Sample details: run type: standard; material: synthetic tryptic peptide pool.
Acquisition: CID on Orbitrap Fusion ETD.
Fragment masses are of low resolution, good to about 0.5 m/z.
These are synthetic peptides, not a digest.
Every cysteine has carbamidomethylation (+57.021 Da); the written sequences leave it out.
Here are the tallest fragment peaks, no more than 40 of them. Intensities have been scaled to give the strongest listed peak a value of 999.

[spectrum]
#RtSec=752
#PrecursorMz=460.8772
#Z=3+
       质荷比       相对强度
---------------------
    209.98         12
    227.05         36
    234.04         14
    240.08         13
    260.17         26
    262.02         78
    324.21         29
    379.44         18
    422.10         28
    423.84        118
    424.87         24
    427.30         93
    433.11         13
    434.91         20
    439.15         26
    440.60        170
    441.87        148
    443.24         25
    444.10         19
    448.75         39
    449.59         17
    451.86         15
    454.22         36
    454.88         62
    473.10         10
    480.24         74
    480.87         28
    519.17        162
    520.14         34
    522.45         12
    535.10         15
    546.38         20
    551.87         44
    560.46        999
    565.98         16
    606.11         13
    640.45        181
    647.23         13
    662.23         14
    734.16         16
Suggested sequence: TCCIAQKPSCR
Probability: 99%
Runners-up: none found
Molecular formula: C53H93N19O18S3; Calculated mass: 1379.6108 Da; Precursor error: -0.8 ppm; Matched intensity: 65%; Residues the ladder does not order: C3-I4, A5-Q6, P8-R11
Peaks accounted for: y9²⁺ 560.46, y10²⁺ 640.45, y4 519.17, y7²⁺ 423.84, y10³⁺ 427.30, b2 262.02, prec-H2O³⁺ 454.88, y4 13C 520.14, y5²⁺ 324.21, y4²⁺ 260.17